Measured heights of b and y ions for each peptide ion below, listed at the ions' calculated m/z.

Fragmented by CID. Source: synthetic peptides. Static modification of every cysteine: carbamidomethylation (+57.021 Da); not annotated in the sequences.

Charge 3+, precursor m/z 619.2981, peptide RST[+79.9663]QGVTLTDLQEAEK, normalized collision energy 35
[
213.08,2 (b3 2+)
244.14,8 (b2)
276.16,7 (y2)
277.11,7 (b4 2+)
302.65,1 (y5 2+)
305.62,3 (b5 2+)
347.19,9 (y3)
355.16,4 (b6 2+)
359.19,4 (y6 2+)
405.68,7 (b7 2+)
416.71,3 (y7 2+)
425.15,8 (b3)
462.22,17 (b8 2+)
467.23,24 (y8 2+)
476.24,18 (y4)
512.74,35 (b9 2+)
523.77,15 (y9 2+)
553.21,6 (b4)
570.26,100 (b10 2+)
574.30,27 (y10 2+)
604.29,43 (y5)
610.23,70 (b5)
626.80,3 (b11 2+)
652.34,12 (y12 2+)
690.83,11 (b12 2+)
709.30,32 (b6)
716.37,1 (y13 2+)
717.38,20 (y6)
755.35,14 (b13 2+)
790.87,14 (b14 2+)
806.88,17 (y14 2+)
810.35,27 (b7)
832.40,32 (y7)
855.39,36 (b15 2+)
923.43,7 (b8)
933.45,26 (y8)
1024.48,1 (b9)
1046.54,2 (y9)
1139.51,2 (b10)
1147.58,3 (y10)
]

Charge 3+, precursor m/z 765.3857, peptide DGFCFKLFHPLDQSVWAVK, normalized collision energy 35
[
246.18,2 (y2)
301.69,2 (y5 2+)
317.22,4 (y3)
320.12,7 (b3)
480.15,4 (b4)
503.30,8 (y4)
508.24,2 (b8 2+)
523.29,2 (y9 2+)
571.81,100 (y10 2+)
576.77,24 (b9 2+)
602.37,3 (y5)
625.29,6 (b10 2+)
627.22,4 (b5)
640.34,8 (y11 2+)
681.84,7 (b11 2+)
689.40,7 (y6)
713.88,6 (y12 2+)
739.35,14 (b12 2+)
755.32,4 (b6)
770.42,2 (y13 2+)
803.38,3 (b13 2+)
817.46,14 (y7)
834.47,16 (y14 2+)
846.90,4 (b14 2+)
868.40,5 (b7)
896.43,11 (b15 2+)
908.00,23 (y15 2+)
932.48,32 (y8)
988.02,22 (y16 2+)
989.47,18 (b16 2+)
1015.47,16 (b8)
1024.99,18 (b17 2+)
1045.57,11 (y9)
1061.55,4 (y17 2+)
1074.52,9 (b18 2+)
1142.62,49 (y10)
1152.53,49 (b9)
1279.68,2 (y11)
]

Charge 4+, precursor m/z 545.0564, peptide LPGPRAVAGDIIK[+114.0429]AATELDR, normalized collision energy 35
[
175.12,2 (y1)
211.14,3 (b2)
290.15,4 (y2)
317.16,2 (y5 2+)
346.22,3 (b7 2+)
381.73,4 (b8 2+)
403.23,8 (y3)
410.25,2 (b9 2+)
415.24,1 (y10 3+)
453.58,2 (y11 3+)
467.76,20 (b10 2+)
468.28,14 (b13 3+)
472.59,6 (y12 3+)
491.96,8 (b14 3+)
496.27,2 (y13 3+)
509.27,23 (y8 2+)
515.64,13 (b15 3+)
521.32,1 (b5)
524.30,35 (b11 2+)
529.29,6 (y14 3+)
532.27,10 (y4)
565.81,19 (y9 2+)
580.84,18 (b12 2+)
592.36,2 (b6)
622.35,5 (y10 2+)
633.32,21 (y5)
637.35,5 (y17 3+)
656.36,69 (y18 3+)
668.37,5 (b19 3+)
679.87,3 (y11 2+)
688.71,100 (y19 3+)
691.42,3 (b7)
701.91,8 (b13 2+)
704.36,16 (y6)
708.38,5 (y12 2+)
737.43,4 (b14 2+)
743.90,3 (y13 2+)
762.46,3 (b8)
772.95,3 (b15 2+)
775.39,18 (y7)
819.48,1 (b9)
823.47,1 (b16 2+)
887.99,2 (b17 2+)
934.51,6 (b10)
1017.53,2 (y8)
1047.59,5 (b11)
]

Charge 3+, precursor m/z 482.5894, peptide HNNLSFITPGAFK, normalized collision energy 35
[
240.12,4 (b4 2+)
252.11,2 (b2)
260.15,16 (y5 2+)
283.64,19 (b5 2+)
294.18,2 (y2)
310.67,20 (y6 2+)
357.17,9 (b6 2+)
366.15,7 (b3)
367.22,25 (y7 2+)
413.71,69 (b7 2+)
422.24,3 (y4)
440.75,47 (y8 2+)
464.24,73 (b8 2+)
479.24,1 (b4)
519.29,70 (y5)
566.27,35 (b5)
576.79,4 (b11 2+)
620.34,100 (y6)
650.33,4 (b12 2+)
713.34,60 (b6)
733.42,40 (y7)
826.42,12 (b7)
880.49,15 (y8)
927.47,5 (b8)
967.52,3 (y9)
]

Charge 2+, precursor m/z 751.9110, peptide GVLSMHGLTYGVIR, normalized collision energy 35
[
270.18,1 (b3)
288.20,3 (y2)
357.21,8 (b4)
387.27,1 (y3)
444.29,8 (y4)
488.25,2 (b5)
508.29,27 (y9 2+)
573.81,6 (y10 2+)
607.36,18 (y5)
608.31,6 (b12 2+)
617.32,25 (y11 2+)
625.31,28 (b6)
664.86,6 (b13 2+)
673.87,36 (y12 2+)
682.33,8 (b7)
708.40,28 (y6)
723.40,2 (y13 2+)
795.42,13 (b8)
821.49,15 (y7)
878.51,100 (y8)
896.47,6 (b9)
1015.57,76 (y9)
1059.53,5 (b10)
1116.55,2 (b11)
1146.61,14 (y10)
1215.62,7 (b12)
1233.64,13 (y11)
1328.70,7 (b13)
1346.72,2 (y12)
]

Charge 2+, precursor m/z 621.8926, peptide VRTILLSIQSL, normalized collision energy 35
[
219.13,16 (y2)
256.18,1 (b2)
347.19,27 (y3)
357.22,2 (b3)
448.80,4 (b8 2+)
460.28,10 (y4)
470.31,12 (b4)
512.83,16 (b9 2+)
547.31,94 (y5)
556.35,59 (b10 2+)
572.36,5 (y10 2+)
583.39,24 (b5)
660.39,18 (y6)
696.48,100 (b6)
773.48,11 (y7)
783.51,20 (b7)
896.59,45 (b8)
987.61,2 (y9)
1024.65,49 (b9)
1111.68,2 (b10)
]

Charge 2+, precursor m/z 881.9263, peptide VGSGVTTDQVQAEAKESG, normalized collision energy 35
[
292.11,3 (y3)
301.15,6 (b4)
400.22,17 (b5)
420.21,31 (y4)
459.73,1 (y9 2+)
491.25,46 (y5)
501.27,5 (b6)
581.27,2 (y11 2+)
602.31,17 (b7)
620.29,33 (y6)
631.80,3 (y12 2+)
682.32,6 (y13 2+)
691.33,56 (y7)
717.34,22 (b8)
731.85,1 (y14 2+)
736.37,4 (b15 2+)
760.37,7 (y15 2+)
800.89,100 (b16 2+)
803.88,22 (y16 2+)
819.38,40 (y8)
832.39,14 (y17 2+)
844.41,52 (b17 2+)
845.40,19 (b9)
918.45,24 (y9)
944.47,34 (b10)
1046.51,31 (y10)
1072.53,37 (b11)
1143.56,23 (b12)
1161.54,51 (y11)
1262.59,45 (y12)
1272.61,40 (b13)
1343.64,40 (b14)
1363.63,87 (y13)
1462.70,5 (y14)
1471.74,8 (b15)
1519.72,1 (y15)
]

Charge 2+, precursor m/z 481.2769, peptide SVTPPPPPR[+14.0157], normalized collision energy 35
[
187.11,1 (b2)
288.16,4 (b3)
289.18,2 (y5 2+)
337.70,100 (y6 2+)
388.23,44 (y7 2+)
577.35,5 (y5)
674.40,7 (y6)
775.45,1 (y7)
]

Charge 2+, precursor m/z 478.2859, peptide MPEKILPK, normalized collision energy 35
[
147.11,1 (y1)
229.10,2 (b2)
244.17,16 (y2)
357.25,6 (y3)
358.14,7 (b3)
364.24,3 (y6 2+)
405.23,2 (b7 2+)
412.77,100 (y7 2+)
470.33,10 (y4)
486.24,2 (b4)
598.43,10 (y5)
599.32,8 (b5)
712.41,28 (b6)
727.47,17 (y6)
809.46,4 (b7)
824.52,50 (y7)
]